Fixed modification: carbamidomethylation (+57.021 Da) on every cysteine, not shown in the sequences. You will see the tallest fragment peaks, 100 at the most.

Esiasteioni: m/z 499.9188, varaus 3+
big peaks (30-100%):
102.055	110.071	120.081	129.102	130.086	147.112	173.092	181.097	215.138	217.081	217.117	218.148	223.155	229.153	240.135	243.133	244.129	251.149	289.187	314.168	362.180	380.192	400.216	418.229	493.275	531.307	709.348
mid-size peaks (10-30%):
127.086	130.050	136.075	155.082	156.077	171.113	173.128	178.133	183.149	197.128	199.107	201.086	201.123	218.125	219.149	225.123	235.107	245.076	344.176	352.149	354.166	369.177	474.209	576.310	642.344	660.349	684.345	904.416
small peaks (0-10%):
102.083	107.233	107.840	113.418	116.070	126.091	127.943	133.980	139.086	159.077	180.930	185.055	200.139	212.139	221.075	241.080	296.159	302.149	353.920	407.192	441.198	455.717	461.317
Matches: {"HLEITDEEIEAAK": "near certain"}
Calculated monoisotopic mass: 1496.7359 Da
Precursor error: -0.9 ppm
Bonds covered: 11 of 12
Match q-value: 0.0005
Order not shown by the fragments: H1-L2
Annotated peaks:
m/z 102.055: immonium E
m/z 110.071: immonium H
m/z 129.102: y(1)-H2O
m/z 130.086: y(1)-NH3
m/z 147.112: y(1)
m/z 200.139: y(2)-H2O
m/z 201.123: y(2)-NH3
m/z 218.148: y(2)
m/z 223.155: a(2)
m/z 251.149: b(2)
m/z 289.187: y(3)
m/z 296.159: internal IEA-H2O
m/z 314.168: internal IEA
m/z 362.180: b(3)-H2O
m/z 380.192: b(3)
m/z 400.216: y(4)-H2O
m/z 418.229: y(4)
m/z 493.275: b(4)
m/z 531.307: y(5)
m/z 576.310: b(5)-H2O
m/z 642.344: y(6)-H2O
m/z 660.349: y(6)
m/z 709.348: b(6)
m/z 904.416: y(8)

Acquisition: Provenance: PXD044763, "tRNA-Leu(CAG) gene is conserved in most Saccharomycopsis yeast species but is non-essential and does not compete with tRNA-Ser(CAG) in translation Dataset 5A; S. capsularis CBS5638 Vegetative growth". Organism of origin: Saccharomycopsis capsularis. Experimental condition: strain: CBS5638; material: cells; time: 3 days (vegetative growth); medium: YPD agar. Protease used: trypsin. Instrument: Q Exactive. Multiply charged fragments may be listed at their singly charged m/z, since the data were charge-deconvoluted.